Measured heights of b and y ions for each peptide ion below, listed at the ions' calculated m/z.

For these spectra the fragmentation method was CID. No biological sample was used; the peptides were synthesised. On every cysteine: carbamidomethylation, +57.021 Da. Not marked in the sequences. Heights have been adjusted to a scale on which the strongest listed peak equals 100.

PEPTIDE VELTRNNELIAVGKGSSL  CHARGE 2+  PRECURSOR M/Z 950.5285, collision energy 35
306.166;0.1% y3+
342.202;1.6% b3+
363.187;0.4% y4+
416.250;0.2% y9++
443.250;0.6% b4+
491.282;9.0% y5+
535.285;2.5% b9++
537.314;0.3% y11++
548.304;51.6% y6+
591.828;1.5% b10++
594.335;0.3% y12++
599.351;3.3% b5+
627.346;4.4% b11++
647.372;18.7% y7+
651.357;0.9% y13++
676.880;2.9% b12++
705.391;1.6% b13++
713.394;4.2% b6+
718.409;44.8% y8+
729.407;2.2% y14++
769.438;1.4% b14++
779.931;4.2% y15++
797.949;14.1% b15++
827.437;10.9% b7+
831.493;14.4% y9+
836.473;24.9% y16++
841.465;17.9% b16++
884.981;11.1% b17++
900.994;5.5% y17++
944.578;0.4% y10+
956.480;11.0% b8+
1069.564;26.0% b9+
1073.620;2.2% y11+
1182.648;77.7% b10+
1187.663;2.3% y12+
1253.685;46.2% b11+
1301.706;2.5% y13+
1352.753;100.0% b12+
1409.775;19.3% b13+
1457.807;1.2% y14+
1537.870;3.6% b14+
1558.855;0.8% y15+
1594.891;0.1% b15+
1671.939;0.7% y16+

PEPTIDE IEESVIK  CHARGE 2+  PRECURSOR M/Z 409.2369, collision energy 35
147.113;1.9% y1+
243.134;30.0% b2+
260.197;2.0% y2+
352.695;0.2% y6++
359.265;0.7% y3+
372.177;2.7% b3+
446.297;6.0% y4+
459.209;0.4% b4+
558.277;2.5% b5+
575.340;100.0% y5+
671.361;1.5% b6+
704.383;35.1% y6+

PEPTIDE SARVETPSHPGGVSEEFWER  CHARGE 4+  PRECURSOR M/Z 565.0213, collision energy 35
159.076;0.3% b2+
175.119;3.1% y1+
245.624;4.3% y3++
272.148;0.8% b5++
304.162;14.8% y2+
315.178;0.6% b3+
319.158;23.5% y4++
322.498;1.8% b9+++
322.672;1.8% b6++
371.198;0.9% b7++
383.680;6.0% y5++
392.863;1.0% b12+++
414.246;0.7% b4+
414.714;0.7% b8++
425.886;0.8% b13+++
448.201;3.1% y6++
454.897;9.1% b14+++
477.221;1.0% y12+++
483.244;4.1% b9++
490.241;55.4% y3+
497.911;9.9% b15+++
506.232;1.5% y13+++
531.770;5.6% b10++
538.583;3.7% y14+++
541.251;45.5% y8++
543.289;5.4% b5+
560.281;1.5% b11++
572.266;1.1% y15+++
588.791;2.9% b12++
589.948;15.3% b17+++
598.273;0.5% y10++
637.309;37.4% y4+
638.326;57.4% b13++
644.336;3.2% b6+
646.799;2.5% y11++
651.974;10.7% b18+++
681.842;23.0% b14++
694.989;0.6% b19+++
700.336;1.4% y18+++
715.328;0.9% y12++
724.015;0.8% y19+++
741.389;3.0% b7+
746.363;42.8% b15++
758.844;0.7% y13++
766.352;13.5% y5+
807.371;1.2% y14++
810.884;100.0% b16++
828.421;0.4% b8+
884.418;22.5% b17++
895.394;1.6% y6+
922.416;0.2% y16++
965.480;0.7% b9+
971.950;0.1% y17++
982.427;0.7% y7+
1041.979;0.1% b19++
1050.001;0.1% y18++
1062.533;0.1% b10+

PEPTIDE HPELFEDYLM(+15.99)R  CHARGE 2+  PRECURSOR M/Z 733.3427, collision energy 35
235.119;19.4% b2+
312.661;0.2% b5++
322.154;0.8% y2+
364.162;1.4% b3+
434.695;0.8% b7++
435.238;0.7% y3+
477.246;3.1% b4+
516.227;0.3% b8++
572.769;0.1% b9++
598.302;26.6% y4+
616.287;2.0% y9++
624.314;3.6% b5+
664.813;100.0% y10++
713.329;6.6% y5+
753.357;2.4% b6+
842.371;6.5% y6+
868.384;12.3% b7+
989.440;11.9% y7+
1031.447;1.3% b8+
1102.524;16.9% y8+
1144.531;1.1% b9+
1231.566;42.3% y9+
1291.566;0.6% b10+
1328.619;9.6% y10+

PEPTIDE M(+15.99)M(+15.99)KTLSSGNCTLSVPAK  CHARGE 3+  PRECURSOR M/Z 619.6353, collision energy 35
207.639;0.1% y4++
212.090;0.7% b3++
218.150;2.9% y2+
251.155;0.6% y5++
262.614;1.0% b4++
295.078;4.3% b2+
307.697;0.8% y6++
315.203;100.0% y3+
319.156;1.0% b5++
358.221;3.1% y7++
362.672;1.3% b6++
406.188;3.1% b7++
414.271;23.1% y4+
423.173;3.6% b3+
434.699;2.1% b8++
438.236;12.3% y8++
491.720;17.8% b9++
495.258;12.7% y9++
501.303;60.1% y5+
523.769;5.5% y10++
524.221;6.0% b4+
567.285;23.5% y11++
571.736;43.8% b10++
610.801;84.5% y12++
614.387;20.7% y6+
622.259;0.3% b11++
637.305;13.8% b5+
678.801;26.2% b12++
715.435;79.6% y7+
717.867;6.7% y14++
722.317;21.4% b13++
724.337;13.2% b6+
771.852;41.9% b14++
781.914;14.9% y15++
811.369;10.7% b7+
820.378;5.1% b15++
855.897;8.2% b16++
868.390;10.0% b8+
875.466;28.1% y8+
982.433;11.9% b9+
989.508;6.3% y9+
1046.530;4.8% y10+
1133.562;2.1% y11+
1142.464;1.3% b10+
1220.594;1.1% y12+
1243.512;0.1% b11+
1333.678;0.1% y13+
1443.628;0.2% b13+

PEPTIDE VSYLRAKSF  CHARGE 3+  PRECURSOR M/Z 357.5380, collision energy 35
166.086;0.4% y1+
187.108;5.7% b2+
191.110;0.1% y3++
253.118;1.1% y2+
304.679;0.4% y5++
310.182;0.2% b5++
345.700;0.9% b6++
350.171;0.1% b3+
361.221;0.1% y6++
381.213;0.1% y3+
442.753;51.8% y7++
452.250;0.3% y4+
453.264;0.6% b8++
486.269;100.0% y8++
608.352;0.1% y5+
690.393;0.1% b6+
721.436;0.1% y6+